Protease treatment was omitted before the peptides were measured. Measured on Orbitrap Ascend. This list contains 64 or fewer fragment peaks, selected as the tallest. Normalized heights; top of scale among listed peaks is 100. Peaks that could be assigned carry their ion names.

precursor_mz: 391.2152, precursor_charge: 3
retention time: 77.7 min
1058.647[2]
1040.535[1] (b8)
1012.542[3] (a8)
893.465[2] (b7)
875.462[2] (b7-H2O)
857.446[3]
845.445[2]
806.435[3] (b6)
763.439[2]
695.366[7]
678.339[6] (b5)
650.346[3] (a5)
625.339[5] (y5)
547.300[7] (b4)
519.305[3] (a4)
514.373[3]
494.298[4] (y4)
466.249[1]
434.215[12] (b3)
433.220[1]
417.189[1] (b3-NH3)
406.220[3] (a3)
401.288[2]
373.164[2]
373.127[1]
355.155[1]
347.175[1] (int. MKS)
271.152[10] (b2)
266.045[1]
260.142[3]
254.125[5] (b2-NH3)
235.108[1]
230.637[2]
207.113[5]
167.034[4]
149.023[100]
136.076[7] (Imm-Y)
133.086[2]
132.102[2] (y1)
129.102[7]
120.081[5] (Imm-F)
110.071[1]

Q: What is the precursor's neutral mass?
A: Mass (neutral) 1170.624 Da, computed as (m/z − 1.00728) × 3.

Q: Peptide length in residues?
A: Peptide length = 9 residues.

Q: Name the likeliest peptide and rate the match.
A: NRYIMKSFL
Confidence: high, 99%